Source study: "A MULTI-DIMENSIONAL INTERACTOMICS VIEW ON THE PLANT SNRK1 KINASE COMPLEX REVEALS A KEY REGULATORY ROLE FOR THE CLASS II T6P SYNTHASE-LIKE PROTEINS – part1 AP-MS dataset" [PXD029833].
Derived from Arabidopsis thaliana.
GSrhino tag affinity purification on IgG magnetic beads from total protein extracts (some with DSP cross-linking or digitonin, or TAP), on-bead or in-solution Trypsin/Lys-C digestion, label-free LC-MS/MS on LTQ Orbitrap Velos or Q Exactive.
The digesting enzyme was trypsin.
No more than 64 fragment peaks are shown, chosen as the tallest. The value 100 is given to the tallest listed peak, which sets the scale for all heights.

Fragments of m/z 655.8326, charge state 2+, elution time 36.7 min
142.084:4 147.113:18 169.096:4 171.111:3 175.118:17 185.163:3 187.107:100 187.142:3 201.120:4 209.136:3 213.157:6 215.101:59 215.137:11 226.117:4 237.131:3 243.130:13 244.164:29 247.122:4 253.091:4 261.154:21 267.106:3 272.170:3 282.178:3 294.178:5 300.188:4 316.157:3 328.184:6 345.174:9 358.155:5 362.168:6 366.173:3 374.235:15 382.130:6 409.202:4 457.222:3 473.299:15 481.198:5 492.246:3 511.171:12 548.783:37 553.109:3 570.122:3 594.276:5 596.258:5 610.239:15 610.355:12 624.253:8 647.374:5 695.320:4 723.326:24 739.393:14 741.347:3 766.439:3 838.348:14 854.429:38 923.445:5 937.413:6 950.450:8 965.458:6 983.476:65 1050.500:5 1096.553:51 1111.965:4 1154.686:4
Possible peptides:
- DVLEDEHVLNK [almost certain, 99%]
PTMs: none
Order not fixed by the main ion series: D1-V2
Labelled peaks: 147.113 -> y1 | 261.154 -> y2 | 374.235 -> y3 | 473.299 -> y4 | 610.355 -> y5 | 739.393 -> y6 | 854.429 -> y7 | 983.476 -> y8 | 492.246 -> y8²⁺ | 1096.553 -> y9 | 548.783 -> y9²⁺ | 215.101 -> b2 | 328.184 -> b3 | 457.222 -> b4 | 838.348 -> b7 | 937.413 -> b8 | 1050.500 -> b9 | 965.458 -> y8-H2O | 187.107 -> a2 | 300.188 -> a3 | 185.163 -> VL-CO internal | 209.136 -> HV-CO internal | 213.157 -> VL internal | 215.137 -> LE-CO internal | 237.131 -> HV internal | 243.130 -> LE internal | 267.106 -> EH internal | 358.155 -> LED internal | 366.173 -> EHV internal | 382.130 -> DEH internal | 481.198 -> DEHV internal | 511.171 -> EDEH internal